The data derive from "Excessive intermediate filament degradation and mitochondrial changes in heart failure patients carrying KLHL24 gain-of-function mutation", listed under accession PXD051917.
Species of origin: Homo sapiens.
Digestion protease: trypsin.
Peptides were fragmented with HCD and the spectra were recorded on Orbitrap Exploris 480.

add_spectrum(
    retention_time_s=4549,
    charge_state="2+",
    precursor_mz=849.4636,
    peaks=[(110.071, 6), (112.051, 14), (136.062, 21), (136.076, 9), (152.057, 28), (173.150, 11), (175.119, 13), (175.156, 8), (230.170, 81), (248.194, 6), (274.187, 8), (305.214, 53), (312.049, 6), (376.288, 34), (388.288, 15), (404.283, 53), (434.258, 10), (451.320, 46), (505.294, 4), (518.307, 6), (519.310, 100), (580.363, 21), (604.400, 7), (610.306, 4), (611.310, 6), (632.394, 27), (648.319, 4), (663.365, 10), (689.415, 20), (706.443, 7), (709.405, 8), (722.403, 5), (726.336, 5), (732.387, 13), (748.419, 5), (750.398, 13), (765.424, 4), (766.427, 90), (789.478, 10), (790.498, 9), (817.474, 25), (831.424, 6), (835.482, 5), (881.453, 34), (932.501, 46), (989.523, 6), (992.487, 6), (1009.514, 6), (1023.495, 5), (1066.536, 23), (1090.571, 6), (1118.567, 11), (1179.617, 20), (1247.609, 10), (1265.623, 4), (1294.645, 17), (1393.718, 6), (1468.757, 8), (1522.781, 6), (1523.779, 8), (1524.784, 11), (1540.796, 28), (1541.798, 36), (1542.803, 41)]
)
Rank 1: (+304.21)-VDLGQN(+0.98)GEEK(+304.21)
Match confidence: 99%
Modified residues: a TMTpro tag on the N-terminus, deamidation on N6 and a TMTpro tag on K10; Measured neutral mass: 1696.913 Da; Order not shown by the fragments: none
Ions assigned:
whole tag	305.214
a1	376.288
b1	404.283
y1	451.320
b2	519.310
y2	580.363
a3	604.400
b3	632.394
b4	689.415
y3	709.405
y4-H2O	748.419
y4	766.427
a5	789.478
b5	817.474
y5	881.453
b6	932.501
b7	989.523
y6-NH3	992.487
y6	1009.514
y7	1066.536
a8	1090.571
b8	1118.567
y8	1179.617
b9	1247.609
y9	1294.645